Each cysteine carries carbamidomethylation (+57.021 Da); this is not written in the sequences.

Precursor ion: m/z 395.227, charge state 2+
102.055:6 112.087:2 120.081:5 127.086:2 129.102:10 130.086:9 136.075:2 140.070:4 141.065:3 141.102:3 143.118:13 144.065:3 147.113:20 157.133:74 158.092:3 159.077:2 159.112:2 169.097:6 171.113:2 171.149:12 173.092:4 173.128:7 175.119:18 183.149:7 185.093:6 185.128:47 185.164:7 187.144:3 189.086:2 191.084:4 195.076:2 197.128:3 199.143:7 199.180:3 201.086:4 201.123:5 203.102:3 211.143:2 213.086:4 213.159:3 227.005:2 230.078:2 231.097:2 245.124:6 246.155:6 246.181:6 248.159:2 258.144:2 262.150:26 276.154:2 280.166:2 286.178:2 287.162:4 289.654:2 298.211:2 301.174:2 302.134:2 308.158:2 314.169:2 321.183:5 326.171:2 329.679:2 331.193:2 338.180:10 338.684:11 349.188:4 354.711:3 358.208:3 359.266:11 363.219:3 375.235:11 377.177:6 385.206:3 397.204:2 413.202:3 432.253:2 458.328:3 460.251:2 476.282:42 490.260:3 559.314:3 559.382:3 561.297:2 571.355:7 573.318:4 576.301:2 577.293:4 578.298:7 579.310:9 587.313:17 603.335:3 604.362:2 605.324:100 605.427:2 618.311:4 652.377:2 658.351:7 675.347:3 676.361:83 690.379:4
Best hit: LAETLSR [very high]
Mods: none | Theoretical neutral mass: 788.4392 Da | Intensity explained: 62% | Bond coverage: 6 of 6 | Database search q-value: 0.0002 | Protein: Protein-serine/threonine kinase (Mp_3g24810, A0AAF6B4G9) | Residues: 14-20 | Taxon: Marchantia polymorpha | Measured neutral mass: 788.439 Da | Stretches of unproven order: none
Fragment assignments: Imm-E = 102.055, Imm-R-NH3 = 112.087, a2 = 157.133, y1-NH3 = 158.092, int(AE-CO) = 173.092, int(LS-CO) = 173.128, y1 = 175.119, b2 = 185.128, int(AE) = 201.086, int(LS) = 201.123, int(ET-CO) = 203.102, int(ET-H2O) = 213.086, int(ET) = 231.097, y2-NH3 = 245.124, y2 = 262.150, a3 = 286.178, int(AET) = 302.134, b3 = 314.169, y6-H2O++ = 329.679, y6++ = 338.684, y3-NH3 = 358.208, y3 = 375.235, b4-H2O = 397.204, y4 = 476.282, y5-H2O = 587.313, y5 = 605.324, y6-H2O = 658.351, y6 = 676.361

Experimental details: Species sampled: Marchantia polymorpha. Sample conditions: run type: fraction series; material: thallus with rhizoids; pooled conditions: Tak-1, Tak-2, Mpfer-1, Mpmri-1; extract: strong cation exchange fractionation; fraction: SCX fraction 5. Peptides were produced with trypsin as the protease. The mass spectrometer used was Q Exactive Plus, with HCD as the fragmentation method.